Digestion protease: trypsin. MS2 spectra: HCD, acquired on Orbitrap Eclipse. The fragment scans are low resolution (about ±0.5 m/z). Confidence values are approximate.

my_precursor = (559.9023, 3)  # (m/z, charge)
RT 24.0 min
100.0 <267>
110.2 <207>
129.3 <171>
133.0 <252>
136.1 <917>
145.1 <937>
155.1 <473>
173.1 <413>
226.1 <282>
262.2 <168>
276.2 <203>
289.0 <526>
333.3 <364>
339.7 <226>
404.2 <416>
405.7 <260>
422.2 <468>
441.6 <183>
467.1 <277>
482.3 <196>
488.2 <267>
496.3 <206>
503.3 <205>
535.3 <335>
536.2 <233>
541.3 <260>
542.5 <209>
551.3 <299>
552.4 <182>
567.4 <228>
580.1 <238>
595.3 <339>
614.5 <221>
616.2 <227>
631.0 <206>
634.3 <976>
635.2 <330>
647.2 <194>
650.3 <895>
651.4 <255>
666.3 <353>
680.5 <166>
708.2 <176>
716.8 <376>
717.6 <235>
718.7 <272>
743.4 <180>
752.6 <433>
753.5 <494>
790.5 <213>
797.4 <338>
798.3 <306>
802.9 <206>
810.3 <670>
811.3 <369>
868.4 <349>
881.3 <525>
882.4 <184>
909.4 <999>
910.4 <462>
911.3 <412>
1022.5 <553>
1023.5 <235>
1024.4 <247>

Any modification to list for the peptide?
Yes. Reportable: carbamidomethylation on C9 and carbamidomethylation on C12.

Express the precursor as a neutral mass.
1676.685 Da, obtained as 3 × (m/z − 1.00728).

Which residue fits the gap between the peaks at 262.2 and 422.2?
The two peaks differ by 160.0; this matches cysteine (C) with carbamidomethylation, residue mass 160.0.

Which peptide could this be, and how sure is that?
KTESGMYAC(+57.02)DLC(+57.02)DK (99%)

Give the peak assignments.
136.1 imm Y, 262.2 y2, 405.7 y6^2, 422.2 y3, 441.6 y7^2, 503.3 b5, 535.3 y4, 634.3 b6, 635.2 b6 isotope, 650.3 y5, 651.4 y5 isotope, 797.4 b7, 810.3 y6, 811.3 y6 isotope, 868.4 b8, 881.3 y7, 882.4 y7 isotope